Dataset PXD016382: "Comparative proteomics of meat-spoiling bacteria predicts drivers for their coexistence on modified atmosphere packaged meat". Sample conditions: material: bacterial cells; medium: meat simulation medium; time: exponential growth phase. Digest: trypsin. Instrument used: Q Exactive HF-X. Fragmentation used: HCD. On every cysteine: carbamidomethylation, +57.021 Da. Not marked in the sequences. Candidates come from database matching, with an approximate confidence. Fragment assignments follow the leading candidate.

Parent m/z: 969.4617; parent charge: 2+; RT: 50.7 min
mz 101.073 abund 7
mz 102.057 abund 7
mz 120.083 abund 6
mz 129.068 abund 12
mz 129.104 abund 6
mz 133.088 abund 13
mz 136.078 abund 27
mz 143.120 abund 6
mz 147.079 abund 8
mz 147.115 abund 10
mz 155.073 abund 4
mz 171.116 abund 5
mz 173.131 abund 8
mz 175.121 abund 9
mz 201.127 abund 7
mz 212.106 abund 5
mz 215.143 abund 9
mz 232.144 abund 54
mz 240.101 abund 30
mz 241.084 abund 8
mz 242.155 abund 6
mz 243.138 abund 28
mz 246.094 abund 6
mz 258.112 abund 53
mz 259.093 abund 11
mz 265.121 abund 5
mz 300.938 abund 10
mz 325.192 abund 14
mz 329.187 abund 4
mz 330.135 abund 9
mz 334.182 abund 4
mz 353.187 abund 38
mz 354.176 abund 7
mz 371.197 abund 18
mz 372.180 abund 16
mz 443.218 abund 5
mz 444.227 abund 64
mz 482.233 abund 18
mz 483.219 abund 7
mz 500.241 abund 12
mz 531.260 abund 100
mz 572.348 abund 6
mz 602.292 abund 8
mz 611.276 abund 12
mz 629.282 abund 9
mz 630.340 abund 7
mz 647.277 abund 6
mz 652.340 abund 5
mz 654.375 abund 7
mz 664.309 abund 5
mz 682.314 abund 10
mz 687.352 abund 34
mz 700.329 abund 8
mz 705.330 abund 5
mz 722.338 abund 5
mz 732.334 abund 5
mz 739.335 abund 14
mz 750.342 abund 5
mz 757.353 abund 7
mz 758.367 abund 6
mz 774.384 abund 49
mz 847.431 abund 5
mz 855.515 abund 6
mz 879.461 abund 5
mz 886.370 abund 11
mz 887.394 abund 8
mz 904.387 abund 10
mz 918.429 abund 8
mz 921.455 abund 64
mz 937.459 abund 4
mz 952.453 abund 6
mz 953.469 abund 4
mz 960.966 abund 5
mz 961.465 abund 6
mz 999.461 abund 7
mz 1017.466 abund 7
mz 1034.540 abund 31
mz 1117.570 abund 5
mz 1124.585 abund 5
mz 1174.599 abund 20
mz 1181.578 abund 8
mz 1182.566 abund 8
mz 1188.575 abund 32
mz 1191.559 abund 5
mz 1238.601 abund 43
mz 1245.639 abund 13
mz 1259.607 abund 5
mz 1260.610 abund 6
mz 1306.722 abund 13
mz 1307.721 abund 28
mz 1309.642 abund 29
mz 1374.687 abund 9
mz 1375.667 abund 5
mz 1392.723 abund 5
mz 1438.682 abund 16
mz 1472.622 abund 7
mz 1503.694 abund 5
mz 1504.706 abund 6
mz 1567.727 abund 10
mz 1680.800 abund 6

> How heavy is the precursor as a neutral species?
M = (m/z − 1.00728) × 2 = 1936.909 Da.

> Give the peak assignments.
101.073 -> Q immonium, 102.057 -> a1, 120.083 -> F immonium, 129.068 -> int AG, 175.121 -> y1, 215.143 -> int LE-CO, 232.144 -> y2, 240.101 -> b2-H2O, 241.084 -> b2-NH3, 242.155 -> int QL, 243.138 -> int LE, 258.112 -> b2, 330.135 -> int EEA, 353.187 -> b3-H2O, 371.197 -> b3, 372.180 -> int LEE, 443.218 -> int LEEA, 444.227 -> y4, 482.233 -> b4-H2O, 483.219 -> b4-NH3, 500.241 -> b4, 531.260 -> y5, 611.276 -> b5-H2O, 629.282 -> b5, 682.314 -> b6-H2O, 687.352 -> y7, 700.329 -> b6, 739.335 -> b7-H2O, 757.353 -> y8-NH3, 774.384 -> y8, 886.370 -> b8-H2O, 904.387 -> b8, 921.455 -> y9, 937.459 -> p-CH4SO++, 953.469 -> b9-CH4SO, 999.461 -> b9-H2O, 1017.466 -> b9, 1034.540 -> y10, 1174.599 -> y12-CH4SO, 1181.578 -> y11, 1238.601 -> y12, 1245.639 -> y13-CH4SO, 1309.642 -> y13, 1374.687 -> y14-CH4SO, 1438.682 -> y14, 1567.727 -> y15, 1680.800 -> y16

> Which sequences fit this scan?
EQLEEAGM[Oxidation]IFSGVSPDGR - high, 99%

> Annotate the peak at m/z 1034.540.
The ion y10 accounts for m/z 1034.540: the last 10 residues (IFSGVSPDGR), charge 1+.